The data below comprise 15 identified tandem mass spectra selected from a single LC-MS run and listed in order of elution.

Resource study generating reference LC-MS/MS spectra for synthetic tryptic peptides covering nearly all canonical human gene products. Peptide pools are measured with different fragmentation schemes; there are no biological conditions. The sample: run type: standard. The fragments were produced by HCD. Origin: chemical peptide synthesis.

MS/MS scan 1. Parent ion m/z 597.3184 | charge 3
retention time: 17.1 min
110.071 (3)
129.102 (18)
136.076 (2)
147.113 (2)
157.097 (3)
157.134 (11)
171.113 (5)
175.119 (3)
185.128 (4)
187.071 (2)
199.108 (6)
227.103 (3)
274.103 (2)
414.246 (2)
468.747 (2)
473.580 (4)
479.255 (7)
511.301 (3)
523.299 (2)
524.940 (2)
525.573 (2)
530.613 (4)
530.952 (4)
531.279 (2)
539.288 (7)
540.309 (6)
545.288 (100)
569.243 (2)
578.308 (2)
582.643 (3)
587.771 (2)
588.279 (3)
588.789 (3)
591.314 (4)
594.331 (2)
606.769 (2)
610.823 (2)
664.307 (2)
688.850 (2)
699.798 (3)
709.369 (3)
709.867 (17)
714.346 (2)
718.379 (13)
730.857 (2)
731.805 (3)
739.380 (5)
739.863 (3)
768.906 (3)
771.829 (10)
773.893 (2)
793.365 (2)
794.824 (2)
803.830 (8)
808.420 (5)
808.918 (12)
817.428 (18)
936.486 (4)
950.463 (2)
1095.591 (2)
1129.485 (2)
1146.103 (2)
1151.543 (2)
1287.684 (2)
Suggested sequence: GVPTPSGDRGPGAARPAAR
P(correct): 0.90
Labelled peaks:
a(2)	129.102
b(2)	157.097
y(1)	175.119
y(4)	414.246
b(6)	539.288
y(11)(2+)	540.309
y(17)(3+)	545.288
y(18)(3+)	578.308
parent-H2O(3+)	591.314
b(15)(2+)	688.850
y(15)-H2O(2+)	709.369
y(15)-NH3(2+)	709.867
y(15)(2+)	718.379
y(16)(2+)	768.906
b(18)(2+)	808.420
y(17)-NH3(2+)	808.918
y(17)(2+)	817.428

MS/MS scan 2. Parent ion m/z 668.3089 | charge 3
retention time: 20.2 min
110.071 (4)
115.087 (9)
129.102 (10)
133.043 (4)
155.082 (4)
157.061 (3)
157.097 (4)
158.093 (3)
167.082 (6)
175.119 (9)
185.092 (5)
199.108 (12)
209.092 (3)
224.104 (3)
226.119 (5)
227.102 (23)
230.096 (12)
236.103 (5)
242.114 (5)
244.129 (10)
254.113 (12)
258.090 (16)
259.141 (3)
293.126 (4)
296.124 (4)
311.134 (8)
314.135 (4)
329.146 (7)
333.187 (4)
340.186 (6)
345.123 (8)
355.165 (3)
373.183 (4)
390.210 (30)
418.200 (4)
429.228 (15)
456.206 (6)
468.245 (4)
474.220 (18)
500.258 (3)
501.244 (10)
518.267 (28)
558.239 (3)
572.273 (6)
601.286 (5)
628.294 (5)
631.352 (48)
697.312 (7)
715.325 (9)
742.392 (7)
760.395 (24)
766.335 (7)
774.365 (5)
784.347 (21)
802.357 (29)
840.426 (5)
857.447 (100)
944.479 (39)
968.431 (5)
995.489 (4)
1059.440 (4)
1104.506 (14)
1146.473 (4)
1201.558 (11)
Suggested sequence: KDTEPGSSPC[Carbamidomethyl]SPELQGGTR
P(correct): 0.99
Labelled peaks:
imm C(cam)	133.043
internal-PG	155.082
internal-SP-CO	157.097
y(1)-NH3	158.093
internal-SP-H2O	167.082
y(1)	175.119
internal-SP	185.092
internal-PGS-H2O	224.104
b(2)-H2O	226.119
b(2)-NH3	227.102
internal-PC[Carbamidomethyl]-CO	230.096
internal-PGS	242.114
b(2)	244.129
internal-PC[Carbamidomethyl]	258.090
y(2)-NH3	259.141
internal-SPE-H2O	296.124
internal-SPE	314.135
internal-PGSS	329.146
y(3)	333.187
internal-PEL	340.186
internal-SPC[Carbamidomethyl]	345.123
y(4)-NH3	373.183
y(4)	390.210
y(8)(2+)	429.228
b(4)-H2O	456.206
internal-PELQ	468.245
b(4)	474.220
y(5)-H2O	500.258
y(5)-NH3	501.244
y(5)	518.267
y(11)(2+)	601.286
b(6)	628.294
y(6)	631.352
b(7)-H2O	697.312
b(7)	715.325
y(7)	760.395
a(8)	774.365
b(8)-H2O	784.347
b(8)	802.357
y(8)-NH3	840.426
y(8)	857.447
y(9)	944.479
b(10)	1059.440
y(10)	1104.506
b(11)	1146.473
y(11)	1201.558

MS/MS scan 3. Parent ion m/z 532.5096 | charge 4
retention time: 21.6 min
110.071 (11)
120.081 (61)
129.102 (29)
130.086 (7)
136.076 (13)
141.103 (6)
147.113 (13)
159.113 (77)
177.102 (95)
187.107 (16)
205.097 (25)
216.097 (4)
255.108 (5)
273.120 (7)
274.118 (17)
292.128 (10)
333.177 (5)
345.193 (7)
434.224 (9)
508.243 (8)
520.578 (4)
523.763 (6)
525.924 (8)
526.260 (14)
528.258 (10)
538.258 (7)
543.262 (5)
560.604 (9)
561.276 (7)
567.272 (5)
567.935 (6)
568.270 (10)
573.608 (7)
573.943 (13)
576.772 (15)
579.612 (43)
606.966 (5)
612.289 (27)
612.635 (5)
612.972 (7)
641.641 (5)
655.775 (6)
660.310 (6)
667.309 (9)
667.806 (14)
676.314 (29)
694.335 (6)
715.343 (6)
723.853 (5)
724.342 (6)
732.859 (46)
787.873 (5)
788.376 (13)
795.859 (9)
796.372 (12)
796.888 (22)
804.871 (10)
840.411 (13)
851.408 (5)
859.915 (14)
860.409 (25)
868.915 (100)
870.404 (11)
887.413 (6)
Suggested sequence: GFSVGSQLQAHQRC[Carbamidomethyl]HTGEK
P(correct): 0.99
Labelled peaks:
imm H	110.071
imm F	120.081
y(1)-H2O	129.102
y(1)-NH3	130.086
y(1)	147.113
internal-SV-CO	159.113
a(2)	177.102
internal-SV	187.107
b(2)	205.097
internal-SQ	216.097
internal-GSQ-H2O	255.108
internal-GSQ	273.120
b(3)-H2O	274.118
b(3)	292.128
y(3)	333.177
y(4)	434.224
y(8)(2+)	508.243
y(14)(3+)	560.604
y(9)(2+)	576.772
y(15)(3+)	579.612
y(10)(2+)	612.289
y(16)(3+)	612.635
y(16)(3+) iso1	612.972
y(17)(3+)	641.641
y(11)-H2O(2+)	667.309
y(11)-NH3(2+)	667.806
y(11)(2+)	676.314
y(12)-H2O(2+)	723.853
y(12)-NH3(2+)	724.342
y(12)(2+)	732.859
y(13)-NH3(2+)	788.376
y(13)(2+)	796.888
y(14)(2+)	840.411
y(15)-H2O(2+)	859.915
y(15)-NH3(2+)	860.409
y(15)(2+)	868.915
y(7)	887.413

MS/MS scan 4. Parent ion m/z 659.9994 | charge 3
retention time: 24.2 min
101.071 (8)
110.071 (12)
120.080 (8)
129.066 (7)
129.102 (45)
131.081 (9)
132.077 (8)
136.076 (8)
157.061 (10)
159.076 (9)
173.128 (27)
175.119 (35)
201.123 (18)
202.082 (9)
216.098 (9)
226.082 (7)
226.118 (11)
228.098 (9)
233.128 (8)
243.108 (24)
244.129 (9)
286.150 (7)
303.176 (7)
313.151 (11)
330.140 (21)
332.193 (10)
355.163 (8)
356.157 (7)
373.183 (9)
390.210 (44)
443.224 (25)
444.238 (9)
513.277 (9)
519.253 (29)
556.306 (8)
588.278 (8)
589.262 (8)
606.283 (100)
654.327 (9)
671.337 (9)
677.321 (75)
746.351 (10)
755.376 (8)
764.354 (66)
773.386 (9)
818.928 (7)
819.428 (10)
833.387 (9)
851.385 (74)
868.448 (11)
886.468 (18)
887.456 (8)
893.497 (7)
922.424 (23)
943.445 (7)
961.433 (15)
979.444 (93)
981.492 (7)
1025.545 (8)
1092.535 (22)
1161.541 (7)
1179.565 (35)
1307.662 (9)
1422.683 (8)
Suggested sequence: ISNQLDKSIGASSASESQR
P(correct): 0.99
Labelled peaks:
imm Q	101.071
internal-GA	129.066
internal-AS-CO	131.081
internal-AS	159.076
a(2)	173.128
y(1)	175.119
b(2)	201.123
internal-SN	202.082
internal-SQ	216.098
internal-NQ	243.108
internal-DK	244.129
y(2)-NH3	286.150
y(2)	303.176
internal-SNQ	330.140
y(3)-NH3	373.183
y(3)	390.210
b(4)	443.224
y(4)	519.253
b(5)	556.306
y(5)-H2O	588.278
y(5)-NH3	589.262
y(5)	606.283
y(13)(2+)	654.327
b(6)	671.337
y(6)	677.321
y(7)-H2O	746.351
y(7)	764.354
y(8)	851.385
b(8)-H2O	868.448
b(8)	886.468
y(9)	922.424
y(10)-H2O	961.433
y(10)	979.444
y(11)	1092.535
y(12)-H2O	1161.541
y(12)	1179.565
y(13)	1307.662
y(14)	1422.683

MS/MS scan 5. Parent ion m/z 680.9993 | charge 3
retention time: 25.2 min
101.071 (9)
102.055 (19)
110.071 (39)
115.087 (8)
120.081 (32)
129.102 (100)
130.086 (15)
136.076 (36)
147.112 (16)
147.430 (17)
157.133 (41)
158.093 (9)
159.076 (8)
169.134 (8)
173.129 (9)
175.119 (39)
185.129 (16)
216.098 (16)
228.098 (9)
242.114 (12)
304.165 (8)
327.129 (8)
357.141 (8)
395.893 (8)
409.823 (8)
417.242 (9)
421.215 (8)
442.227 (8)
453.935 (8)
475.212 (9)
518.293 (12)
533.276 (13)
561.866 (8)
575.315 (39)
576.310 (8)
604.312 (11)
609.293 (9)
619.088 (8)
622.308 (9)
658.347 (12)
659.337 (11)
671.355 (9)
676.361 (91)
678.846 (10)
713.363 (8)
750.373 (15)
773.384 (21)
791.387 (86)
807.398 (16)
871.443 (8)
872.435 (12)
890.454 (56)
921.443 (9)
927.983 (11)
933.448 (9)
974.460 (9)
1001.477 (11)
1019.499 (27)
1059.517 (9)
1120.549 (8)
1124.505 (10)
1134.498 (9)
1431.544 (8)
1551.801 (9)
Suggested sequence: KFSSTAQGNTEVDTGTLER
P(correct): 0.99
Labelled peaks:
imm Q	101.071
imm E	102.055
imm F	120.081
y(1)-NH3	158.093
internal-TG	159.076
y(1)	175.119
internal-NT	216.098
y(2)	304.165
y(3)	417.242
y(4)	518.293
b(5)-H2O	533.276
y(5)	575.315
b(6)-H2O	604.312
y(11)-NH3(2+)	609.293
y(6)-H2O	658.347
y(6)-NH3	659.337
y(6)	676.361
b(7)	750.373
y(7)-H2O	773.384
y(7)	791.387
b(8)	807.398
y(8)-H2O	872.435
y(8)	890.454
b(9)	921.443
y(9)-H2O	1001.477
y(9)	1019.499
y(10)	1120.549
b(11)-NH3	1134.498

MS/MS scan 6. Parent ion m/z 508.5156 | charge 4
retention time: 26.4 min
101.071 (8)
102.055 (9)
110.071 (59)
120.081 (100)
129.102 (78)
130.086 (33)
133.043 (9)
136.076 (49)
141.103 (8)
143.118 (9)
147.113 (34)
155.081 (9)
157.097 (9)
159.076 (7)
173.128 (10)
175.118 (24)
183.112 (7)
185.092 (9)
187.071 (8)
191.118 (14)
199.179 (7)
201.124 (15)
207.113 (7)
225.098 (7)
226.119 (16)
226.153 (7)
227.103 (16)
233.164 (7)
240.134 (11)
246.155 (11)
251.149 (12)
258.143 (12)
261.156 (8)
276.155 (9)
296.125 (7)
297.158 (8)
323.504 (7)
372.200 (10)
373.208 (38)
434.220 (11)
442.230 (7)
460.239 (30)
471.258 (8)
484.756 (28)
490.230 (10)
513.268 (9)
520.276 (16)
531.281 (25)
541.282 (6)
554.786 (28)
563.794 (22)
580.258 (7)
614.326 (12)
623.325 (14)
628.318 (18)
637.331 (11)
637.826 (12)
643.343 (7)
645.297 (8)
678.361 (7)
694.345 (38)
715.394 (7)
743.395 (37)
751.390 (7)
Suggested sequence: PPRPASHPQASFNLASPEK
P(correct): 0.99
Labelled peaks:
imm Q	101.071
imm E	102.055
imm H	110.071
imm F	120.081
y(1)-H2O	129.102
y(1)-NH3	130.086
y(1)	147.113
internal-SP-CO	157.097
internal-AS	159.076
internal-SP	185.092
internal-SH	225.098
internal-PQ	226.119
internal-PE	227.103
b(5)-H2O(2+)	251.149
y(2)-H2O	258.143
y(2)	276.155
internal-PQA	297.158
b(9)(3+)	323.504
b(7)(2+)	372.200
y(3)	373.208
y(4)-H2O	442.230
y(4)	460.239
b(9)(2+)	484.756
y(5)-H2O	513.268
b(10)(2+)	520.276
y(5)	531.281
b(11)-H2O(2+)	554.786
b(11)(2+)	563.794
b(12)-H2O(2+)	628.318
b(12)(2+)	637.331
internal-PQASFN	645.297
b(13)(2+)	694.345
b(7)	743.395

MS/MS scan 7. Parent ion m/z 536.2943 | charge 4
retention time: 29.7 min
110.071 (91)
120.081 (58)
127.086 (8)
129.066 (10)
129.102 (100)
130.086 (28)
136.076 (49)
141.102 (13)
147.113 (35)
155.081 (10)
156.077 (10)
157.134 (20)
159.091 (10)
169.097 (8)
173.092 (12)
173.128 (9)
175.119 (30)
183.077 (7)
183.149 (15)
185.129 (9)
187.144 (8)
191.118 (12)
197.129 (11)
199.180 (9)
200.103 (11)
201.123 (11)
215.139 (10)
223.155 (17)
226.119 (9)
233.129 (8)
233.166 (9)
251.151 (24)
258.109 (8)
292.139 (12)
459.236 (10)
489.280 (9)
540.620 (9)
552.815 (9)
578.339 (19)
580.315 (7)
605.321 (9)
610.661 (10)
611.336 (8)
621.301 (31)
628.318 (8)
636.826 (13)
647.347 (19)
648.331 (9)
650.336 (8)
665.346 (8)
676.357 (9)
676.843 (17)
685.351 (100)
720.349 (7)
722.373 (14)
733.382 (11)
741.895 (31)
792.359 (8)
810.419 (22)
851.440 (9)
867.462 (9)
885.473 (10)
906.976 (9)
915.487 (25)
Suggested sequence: IAQPLHLPPRPDNDGFRAK
P(correct): 0.90
Labelled peaks:
imm H	110.071
imm F	120.081
y(1)-H2O	129.102
y(1)-NH3	130.086
y(1)	147.113
a(2)	157.134
b(2)	185.129
internal-AQ	200.103
y(2)-NH3	201.123
internal-LH-CO	223.155
internal-QP	226.119
internal-LH	251.151
y(14)(3+)	540.620
y(5)	578.339
y(16)(3+)	610.661
y(11)-NH3(2+)	628.318
y(11)(2+)	636.826
y(12)-NH3(2+)	676.843
y(12)(2+)	685.351
y(13)-NH3(2+)	733.382
y(13)(2+)	741.895
y(14)(2+)	810.419
y(16)-NH3(2+)	906.976
y(16)(2+)	915.487

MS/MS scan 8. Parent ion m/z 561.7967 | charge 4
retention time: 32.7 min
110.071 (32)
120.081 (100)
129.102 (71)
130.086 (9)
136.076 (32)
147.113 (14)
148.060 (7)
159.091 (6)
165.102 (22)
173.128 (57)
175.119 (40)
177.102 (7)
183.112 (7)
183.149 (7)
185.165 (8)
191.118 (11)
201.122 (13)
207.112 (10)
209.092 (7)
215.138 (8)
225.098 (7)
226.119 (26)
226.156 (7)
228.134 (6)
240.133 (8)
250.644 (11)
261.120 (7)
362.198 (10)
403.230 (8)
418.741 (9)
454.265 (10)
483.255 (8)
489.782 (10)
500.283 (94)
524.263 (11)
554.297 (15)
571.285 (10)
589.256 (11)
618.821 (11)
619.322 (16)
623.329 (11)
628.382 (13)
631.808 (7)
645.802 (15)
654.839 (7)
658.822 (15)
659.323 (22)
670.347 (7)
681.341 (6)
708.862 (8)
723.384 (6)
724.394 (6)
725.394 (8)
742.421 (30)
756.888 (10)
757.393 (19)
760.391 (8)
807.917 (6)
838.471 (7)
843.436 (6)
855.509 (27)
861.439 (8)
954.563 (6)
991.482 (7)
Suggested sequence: FC[Carbamidomethyl]SHGPKYAELVLNKPLDR
P(correct): 0.90
Labelled peaks:
imm H	110.071
imm F	120.081
imm Y	136.076
y(1)	175.119
internal-SH	225.098
internal-PK	226.156
internal-LN	228.134
y(4)(2+)	250.644
y(3)	403.230
internal-KPLD	454.265
y(4)-NH3	483.255
y(4)	500.283
b(10)(2+)	589.256
y(5)	628.382
b(11)(2+)	645.802
y(6)-NH3	725.394
y(6)	742.421
y(7)-NH3	838.471
y(7)	855.509
y(8)	954.563

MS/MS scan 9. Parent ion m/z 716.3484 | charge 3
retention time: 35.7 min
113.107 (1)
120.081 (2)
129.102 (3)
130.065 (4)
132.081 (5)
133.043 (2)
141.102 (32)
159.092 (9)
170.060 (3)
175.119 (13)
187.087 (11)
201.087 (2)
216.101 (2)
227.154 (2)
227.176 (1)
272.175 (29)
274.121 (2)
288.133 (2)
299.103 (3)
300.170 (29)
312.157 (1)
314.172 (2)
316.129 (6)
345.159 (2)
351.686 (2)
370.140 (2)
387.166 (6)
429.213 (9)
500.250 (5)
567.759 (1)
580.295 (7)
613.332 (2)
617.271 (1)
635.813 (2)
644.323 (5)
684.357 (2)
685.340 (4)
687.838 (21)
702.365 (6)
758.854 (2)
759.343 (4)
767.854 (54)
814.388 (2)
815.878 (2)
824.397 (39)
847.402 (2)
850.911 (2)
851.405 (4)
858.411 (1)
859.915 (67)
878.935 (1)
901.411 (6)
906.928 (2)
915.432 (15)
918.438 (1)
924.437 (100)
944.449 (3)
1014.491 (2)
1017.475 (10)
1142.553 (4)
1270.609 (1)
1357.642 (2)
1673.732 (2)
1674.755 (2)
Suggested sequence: LWEALC[Carbamidomethyl]SQGAISEGAQRDR
P(correct): 0.99
Labelled peaks:
imm C(cam)	133.043
imm W	159.092
y(1)	175.119
internal-EA	201.087
a(2)	272.175
internal-LC[Carbamidomethyl]	274.121
internal-WE-CO	288.133
b(2)	300.170
y(5)-H2O(2+)	314.172
internal-WE	316.129
internal-ALC[Carbamidomethyl]	345.159
y(6)(2+)	351.686
internal-WEA	387.166
b(3)	429.213
b(4)	500.250
y(11)(2+)	580.295
b(5)	613.332
y(12)-NH3(2+)	635.813
y(12)(2+)	644.323
y(6)-H2O	684.357
y(6)-NH3	685.340
y(13)(2+)	687.838
y(6)	702.365
y(14)-H2O(2+)	758.854
y(14)-NH3(2+)	759.343
y(14)(2+)	767.854
y(15)-NH3(2+)	815.878
y(15)(2+)	824.397
y(16)-H2O(2+)	850.911
y(16)-NH3(2+)	851.405
y(16)(2+)	859.915
y(8)-NH3	901.411
y(17)-H2O(2+)	915.432
y(8)	918.438
y(17)(2+)	924.437
y(9)-NH3	1014.491
y(18)(2+)	1017.475
y(11)-NH3	1142.553
y(12)-NH3	1270.609
y(13)-NH3	1357.642

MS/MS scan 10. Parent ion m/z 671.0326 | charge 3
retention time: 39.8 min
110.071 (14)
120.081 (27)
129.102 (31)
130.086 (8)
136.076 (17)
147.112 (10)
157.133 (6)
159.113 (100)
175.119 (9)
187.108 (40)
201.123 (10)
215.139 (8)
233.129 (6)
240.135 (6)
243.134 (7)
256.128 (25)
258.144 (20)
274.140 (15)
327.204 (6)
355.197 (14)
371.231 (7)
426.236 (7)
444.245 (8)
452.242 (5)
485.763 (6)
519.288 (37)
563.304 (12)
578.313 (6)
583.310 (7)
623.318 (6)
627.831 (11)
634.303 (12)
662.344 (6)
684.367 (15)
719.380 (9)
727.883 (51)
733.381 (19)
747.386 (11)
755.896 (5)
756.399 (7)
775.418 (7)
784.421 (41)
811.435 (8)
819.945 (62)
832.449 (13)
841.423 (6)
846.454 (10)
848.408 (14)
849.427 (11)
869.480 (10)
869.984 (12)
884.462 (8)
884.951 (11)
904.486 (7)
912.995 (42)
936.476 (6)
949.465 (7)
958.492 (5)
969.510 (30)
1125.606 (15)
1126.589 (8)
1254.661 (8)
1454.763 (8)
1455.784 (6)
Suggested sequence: SVSVAISLEGVHVVDSREK
P(correct): 0.99
Labelled peaks:
imm H	110.071
y(1)-H2O	129.102
y(1)-NH3	130.086
y(1)	147.112
a(2)	159.113
b(2)	187.108
internal-IS	201.123
internal-LE-CO	215.139
internal-LE	243.134
b(3)-H2O	256.128
y(2)-H2O	258.144
b(3)	274.140
b(4)-H2O	355.197
internal-SVAI	371.231
b(5)-H2O	426.236
b(5)	444.245
y(4)	519.288
y(10)(2+)	563.304
y(11)(2+)	627.831
y(12)(2+)	684.367
y(13)(2+)	727.883
y(6)	733.381
y(14)-H2O(2+)	775.418
y(14)(2+)	784.421
y(15)-NH3(2+)	811.435
y(15)(2+)	819.945
y(7)	832.449
y(16)(2+)	869.480
y(16)(2+) iso1	869.984
y(17)-NH3(2+)	904.486
y(17)(2+)	912.995
y(8)	969.510
y(10)	1125.606
y(13)	1454.763

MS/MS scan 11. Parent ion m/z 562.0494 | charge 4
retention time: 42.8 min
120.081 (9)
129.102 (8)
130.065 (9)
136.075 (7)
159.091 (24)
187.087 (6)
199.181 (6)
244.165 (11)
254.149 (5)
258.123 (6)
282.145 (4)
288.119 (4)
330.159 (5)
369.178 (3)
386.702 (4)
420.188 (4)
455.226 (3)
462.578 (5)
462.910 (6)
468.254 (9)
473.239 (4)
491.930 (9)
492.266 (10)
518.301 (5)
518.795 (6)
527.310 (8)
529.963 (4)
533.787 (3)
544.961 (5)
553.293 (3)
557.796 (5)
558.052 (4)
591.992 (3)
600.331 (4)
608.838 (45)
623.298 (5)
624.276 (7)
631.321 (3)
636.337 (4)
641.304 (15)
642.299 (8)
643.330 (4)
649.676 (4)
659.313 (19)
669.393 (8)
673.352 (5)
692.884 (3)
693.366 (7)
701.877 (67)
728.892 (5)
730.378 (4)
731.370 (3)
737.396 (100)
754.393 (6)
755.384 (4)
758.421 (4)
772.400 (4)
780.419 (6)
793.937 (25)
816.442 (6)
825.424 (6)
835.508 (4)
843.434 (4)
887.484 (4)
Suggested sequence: QGISSWLAWYQQKPEKAPK
P(correct): 0.99
Labelled peaks:
y(1)-H2O	129.102
imm Y	136.075
imm W	159.091
y(2)	244.165
internal-AW	258.123
b(3)-NH3	282.145
b(4)-NH3	369.178
internal-YQQ	420.188
b(5)-H2O	455.226
y(11)(3+)	468.254
b(5)	473.239
y(12)(3+)	491.930
y(12)(3+) iso1	492.266
y(9)-H2O(2+)	518.301
y(9)-NH3(2+)	518.795
y(9)(2+)	527.310
parent-NH3(4+)	557.796
parent-NH3(4+) iso1	558.052
y(10)(2+)	608.838
a(6)	631.321
b(6)-H2O	641.304
y(16)(3+)	649.676
b(6)	659.313
y(6)	669.393
y(11)-NH3(2+)	693.366
y(11)(2+)	701.877
y(12)(2+)	737.396
b(7)-H2O	754.393
b(7)	772.400
y(13)(2+)	793.937
b(8)-H2O	825.424
b(8)	843.434

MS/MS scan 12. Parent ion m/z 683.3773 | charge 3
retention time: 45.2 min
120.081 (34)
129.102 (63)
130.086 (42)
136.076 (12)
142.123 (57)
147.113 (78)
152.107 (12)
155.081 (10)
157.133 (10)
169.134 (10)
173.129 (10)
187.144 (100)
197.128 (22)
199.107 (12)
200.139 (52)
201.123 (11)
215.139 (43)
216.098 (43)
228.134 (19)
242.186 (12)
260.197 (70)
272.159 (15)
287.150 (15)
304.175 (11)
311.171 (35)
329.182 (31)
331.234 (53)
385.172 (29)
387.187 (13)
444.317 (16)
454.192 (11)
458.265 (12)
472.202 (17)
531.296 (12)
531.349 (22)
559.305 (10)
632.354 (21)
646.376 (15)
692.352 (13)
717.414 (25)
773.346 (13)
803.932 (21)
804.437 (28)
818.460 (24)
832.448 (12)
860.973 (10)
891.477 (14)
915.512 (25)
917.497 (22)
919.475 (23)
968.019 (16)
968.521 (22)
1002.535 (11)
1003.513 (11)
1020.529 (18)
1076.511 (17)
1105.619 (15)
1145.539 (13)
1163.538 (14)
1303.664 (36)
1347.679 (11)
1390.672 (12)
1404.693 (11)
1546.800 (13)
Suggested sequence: ITNIFRPGFSPTADSLALK
P(correct): 0.99
Labelled peaks:
imm F	120.081
y(1)-H2O	129.102
y(1)-NH3	130.086
y(1)	147.113
internal-PG	155.081
internal-SL-CO	173.129
a(2)	187.144
b(2)-H2O	197.128
internal-PT	199.107
internal-NI-CO	200.139
internal-SL	201.123
b(2)	215.139
internal-TN	216.098
internal-NI	228.134
y(2)-H2O	242.186
y(2)	260.197
internal-SLA	272.159
internal-FR	304.175
b(3)-H2O	311.171
b(3)	329.182
y(3)	331.234
internal-PTAD	385.172
internal-ADSL	387.187
y(4)	444.317
y(9)(2+)	458.265
internal-PTADS	472.202
y(5)	531.349
y(6)	646.376
y(7)	717.414
y(15)(2+)	803.932
y(15)(2+) iso1	804.437
y(8)	818.460
y(9)	915.512
y(17)(2+)	917.497
y(18)(2+)	968.019
y(18)(2+) iso1	968.521

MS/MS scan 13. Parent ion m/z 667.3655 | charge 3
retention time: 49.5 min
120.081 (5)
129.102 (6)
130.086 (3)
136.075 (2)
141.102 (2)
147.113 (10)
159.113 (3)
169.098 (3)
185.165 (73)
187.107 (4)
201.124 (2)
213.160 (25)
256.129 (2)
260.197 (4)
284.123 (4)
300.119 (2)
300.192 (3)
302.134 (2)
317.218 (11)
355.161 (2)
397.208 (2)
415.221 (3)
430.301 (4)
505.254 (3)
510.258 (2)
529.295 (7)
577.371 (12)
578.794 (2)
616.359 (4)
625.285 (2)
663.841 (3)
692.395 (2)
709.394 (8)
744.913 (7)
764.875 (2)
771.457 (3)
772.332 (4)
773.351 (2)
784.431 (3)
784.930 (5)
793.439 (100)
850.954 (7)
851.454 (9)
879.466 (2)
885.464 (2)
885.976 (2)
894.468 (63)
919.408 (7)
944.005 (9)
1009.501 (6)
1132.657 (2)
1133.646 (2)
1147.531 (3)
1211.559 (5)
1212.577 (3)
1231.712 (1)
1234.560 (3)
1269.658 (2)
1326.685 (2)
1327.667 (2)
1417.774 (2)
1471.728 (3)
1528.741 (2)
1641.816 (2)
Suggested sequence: LVSDPAGEVGRVQDFLGLK
P(correct): 0.99
Labelled peaks:
imm F	120.081
y(1)-H2O	129.102
y(1)-NH3	130.086
internal-PA-CO	141.102
y(1)	147.113
y(3)(2+)	159.113
internal-PA	169.098
a(2)	185.165
internal-VS	187.107
b(2)	213.160
y(2)	260.197
internal-DPA	284.123
internal-SDP	300.119
b(3)	300.192
internal-VSD	302.134
y(3)	317.218
internal-PAGE	355.161
b(4)-H2O	397.208
b(4)	415.221
y(4)	430.301
y(5)	577.371
y(11)(2+)	616.359
y(6)	692.395
y(13)(2+)	709.394
y(14)(2+)	744.913
y(15)-H2O(2+)	784.431
y(15)-NH3(2+)	784.930
y(15)(2+)	793.439
y(16)(2+)	850.954
y(16)(2+) iso1	851.454
y(17)-H2O(2+)	885.464
y(17)(2+)	894.468
y(18)(2+)	944.005
y(10)	1132.657
y(11)	1231.712
y(13)	1417.774

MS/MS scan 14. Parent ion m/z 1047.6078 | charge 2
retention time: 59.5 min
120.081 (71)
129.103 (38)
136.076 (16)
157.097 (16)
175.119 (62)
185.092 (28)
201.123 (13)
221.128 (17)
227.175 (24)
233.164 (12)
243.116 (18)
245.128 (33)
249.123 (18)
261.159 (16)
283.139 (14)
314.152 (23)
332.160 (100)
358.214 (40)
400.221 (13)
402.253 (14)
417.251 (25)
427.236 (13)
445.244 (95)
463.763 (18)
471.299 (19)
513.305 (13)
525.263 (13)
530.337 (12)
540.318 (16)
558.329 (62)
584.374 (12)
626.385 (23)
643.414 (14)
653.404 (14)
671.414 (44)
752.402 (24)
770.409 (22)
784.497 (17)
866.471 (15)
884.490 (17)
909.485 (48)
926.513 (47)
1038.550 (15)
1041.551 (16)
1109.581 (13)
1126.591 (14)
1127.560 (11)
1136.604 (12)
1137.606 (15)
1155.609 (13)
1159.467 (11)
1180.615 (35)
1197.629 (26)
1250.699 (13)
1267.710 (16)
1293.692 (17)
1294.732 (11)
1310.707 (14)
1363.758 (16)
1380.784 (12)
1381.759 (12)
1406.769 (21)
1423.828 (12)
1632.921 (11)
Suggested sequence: SPFLILLIAAEPGQIEARR
P(correct): 0.99
Labelled peaks:
imm F	120.081
a(2)	157.097
y(1)	175.119
b(2)	185.092
internal-LI	227.175
internal-FL-CO	233.164
internal-PF	245.128
internal-FL	261.159
internal-PGQ	283.139
b(3)-H2O	314.152
b(3)	332.160
internal-PFL	358.214
y(3)	402.253
a(4)	417.251
b(4)-H2O	427.236
b(4)	445.244
internal-PFLI	471.299
internal-PGQIE	525.263
a(5)	530.337
b(5)-H2O	540.318
b(5)	558.329
a(6)	643.414
b(6)-H2O	653.404
b(6)	671.414
b(7)	784.497
y(8)-NH3	909.485
y(8)	926.513
y(10)-NH3	1109.581
y(10)	1126.591
y(11)-NH3	1180.615
y(11)	1197.629
y(12)-NH3	1293.692
y(12)	1310.707
y(13)-NH3	1406.769
y(15)-NH3	1632.921

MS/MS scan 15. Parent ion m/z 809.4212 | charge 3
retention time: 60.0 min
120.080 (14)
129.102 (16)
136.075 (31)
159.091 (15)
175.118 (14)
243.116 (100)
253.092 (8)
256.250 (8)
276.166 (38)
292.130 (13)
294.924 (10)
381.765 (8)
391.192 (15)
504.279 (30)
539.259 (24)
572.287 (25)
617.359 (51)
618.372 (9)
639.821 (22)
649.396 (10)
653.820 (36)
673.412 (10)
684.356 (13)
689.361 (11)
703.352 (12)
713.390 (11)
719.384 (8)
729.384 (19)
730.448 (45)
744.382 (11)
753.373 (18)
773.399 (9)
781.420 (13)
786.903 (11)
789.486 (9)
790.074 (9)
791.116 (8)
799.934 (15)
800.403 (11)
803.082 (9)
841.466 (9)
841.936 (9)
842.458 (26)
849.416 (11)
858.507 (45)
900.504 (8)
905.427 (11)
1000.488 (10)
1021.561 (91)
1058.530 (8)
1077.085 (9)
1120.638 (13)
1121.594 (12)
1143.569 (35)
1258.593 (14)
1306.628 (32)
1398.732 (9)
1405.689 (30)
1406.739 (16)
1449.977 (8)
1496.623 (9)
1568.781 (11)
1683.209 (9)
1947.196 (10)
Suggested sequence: IADC[Carbamidomethyl]RLLWDYVYQLLLDTR
P(correct): 0.99
Labelled peaks:
imm Y	136.075
imm W	159.091
y(1)	175.118
y(2)	276.166
internal-YQ	292.130
y(3)	391.192
y(4)	504.279
b(9)(2+)	572.287
y(5)	617.359
b(10)(2+)	653.820
b(11)(2+)	703.352
b(6)	729.384
y(6)	730.448
y(7)-NH3	841.466
b(7)	842.458
y(7)	858.507
y(8)	1021.561
y(9)	1120.638
b(9)	1143.569
b(10)	1306.628
y(11)	1398.732
b(11)	1405.689
b(12)	1568.781